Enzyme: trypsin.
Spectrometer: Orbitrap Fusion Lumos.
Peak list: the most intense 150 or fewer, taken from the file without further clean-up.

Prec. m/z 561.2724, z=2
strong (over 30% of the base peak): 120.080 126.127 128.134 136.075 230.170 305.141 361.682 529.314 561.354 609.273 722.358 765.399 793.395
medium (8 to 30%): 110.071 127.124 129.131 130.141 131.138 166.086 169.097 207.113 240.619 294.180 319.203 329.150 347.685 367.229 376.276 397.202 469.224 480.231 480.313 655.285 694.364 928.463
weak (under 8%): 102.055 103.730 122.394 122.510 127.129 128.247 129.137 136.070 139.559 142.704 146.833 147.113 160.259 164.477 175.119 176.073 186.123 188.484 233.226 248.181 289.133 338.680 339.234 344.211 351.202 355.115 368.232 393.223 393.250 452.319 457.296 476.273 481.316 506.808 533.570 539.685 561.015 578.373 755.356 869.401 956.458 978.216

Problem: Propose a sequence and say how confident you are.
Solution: ARHDELAYF
How sure: 0.95

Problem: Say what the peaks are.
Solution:
ion	m/z
E immonium	102.055
H immonium	110.071
F immonium	120.080
reporter ion	126.127
reporter ion	127.124
reporter ion	127.129
reporter ion	128.134
reporter ion	129.131
reporter ion	129.137
reporter ion	130.141
reporter ion	131.138
Y immonium	136.075
y1	166.086
b4++	240.619
b5++	305.141
y2	329.150
b6++	361.682
b7++	397.202
b4	480.231
b5	609.273
a6	694.364
b6	722.358
a7	765.399
b7	793.395
a8	928.463
b8	956.458

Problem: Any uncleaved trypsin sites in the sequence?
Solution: 1 missed, following R2.

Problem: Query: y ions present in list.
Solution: y1 and y2.

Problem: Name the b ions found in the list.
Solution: b4, b5, b6, b7 and b8.

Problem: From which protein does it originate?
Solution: Cystatin domain-containing protein (A0ABI7ZNN2), residues 95 to 103.